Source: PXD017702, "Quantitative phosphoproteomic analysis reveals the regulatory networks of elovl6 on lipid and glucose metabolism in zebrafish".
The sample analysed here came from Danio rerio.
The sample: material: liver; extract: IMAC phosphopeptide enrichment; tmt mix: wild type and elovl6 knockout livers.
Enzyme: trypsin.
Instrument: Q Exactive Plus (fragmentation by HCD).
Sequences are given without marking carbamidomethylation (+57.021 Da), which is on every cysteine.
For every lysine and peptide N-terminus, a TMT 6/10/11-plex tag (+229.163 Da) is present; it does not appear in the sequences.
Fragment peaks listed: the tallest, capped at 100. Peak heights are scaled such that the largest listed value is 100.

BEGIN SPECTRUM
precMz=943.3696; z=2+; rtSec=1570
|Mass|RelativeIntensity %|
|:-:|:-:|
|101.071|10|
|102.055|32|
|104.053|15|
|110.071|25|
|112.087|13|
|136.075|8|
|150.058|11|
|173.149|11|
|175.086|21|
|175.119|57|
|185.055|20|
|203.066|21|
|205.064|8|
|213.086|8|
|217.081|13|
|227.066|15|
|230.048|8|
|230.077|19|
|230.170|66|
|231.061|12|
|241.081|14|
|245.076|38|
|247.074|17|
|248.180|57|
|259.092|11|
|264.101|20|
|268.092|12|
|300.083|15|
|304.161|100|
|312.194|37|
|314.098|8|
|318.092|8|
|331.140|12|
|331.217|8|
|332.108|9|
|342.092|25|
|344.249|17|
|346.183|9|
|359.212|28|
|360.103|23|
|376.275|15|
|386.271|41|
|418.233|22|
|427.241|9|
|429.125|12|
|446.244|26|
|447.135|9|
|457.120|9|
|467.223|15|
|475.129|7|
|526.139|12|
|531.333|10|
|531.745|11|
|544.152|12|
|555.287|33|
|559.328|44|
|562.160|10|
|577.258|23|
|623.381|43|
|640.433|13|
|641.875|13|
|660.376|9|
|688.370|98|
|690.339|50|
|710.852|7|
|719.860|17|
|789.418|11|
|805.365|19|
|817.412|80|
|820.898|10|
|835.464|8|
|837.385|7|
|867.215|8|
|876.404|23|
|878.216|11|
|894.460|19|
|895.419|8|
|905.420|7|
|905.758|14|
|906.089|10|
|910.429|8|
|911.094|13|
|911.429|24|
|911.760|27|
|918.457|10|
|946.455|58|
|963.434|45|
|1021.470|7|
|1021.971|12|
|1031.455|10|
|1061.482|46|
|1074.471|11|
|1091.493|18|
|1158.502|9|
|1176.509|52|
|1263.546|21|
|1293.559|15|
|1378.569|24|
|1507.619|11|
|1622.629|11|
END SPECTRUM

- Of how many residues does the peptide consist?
  14 residues in total.

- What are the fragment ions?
  150.06  y1 +M
264.10  y2 +N
359.21  b1 +E
446.24  b2 +S
559.33  b3 +L
688.37  b4 +E
817.41  b5 +E
946.46  b6 +E
1061.48  b7 +D
1176.51  b8 +D
1263.55  b9 +S
1378.57  b10 +D
1507.62  b11 +E
1622.63  b12 +D
247.07  y2-NH3
1158.50  b8-H2O
331.22  a1
531.33  a3
660.38  a4
789.42  a5
918.46  a6
300.08  int(DDS-H2O)
314.10  int(SDE-H2O)
318.09  int(DDS)
332.11  int(SDE)
342.09  int(EDD-H2O)
360.10  int(EDD)
447.14  int(EDDS)
102.06  E immonium
104.05  M immonium
230.17  cleaved tag

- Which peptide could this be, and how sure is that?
  ESLEEEDDSDEDNM
Probability correct: 99%

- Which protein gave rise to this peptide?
  Proteasome subunit alpha type (psma3, Q4V918), residues 242 to 255.

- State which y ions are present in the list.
  y1 and y2.

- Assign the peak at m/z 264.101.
  m/z 264.101 is identified as y2, representing the last 2 residues (NM), charge 1+.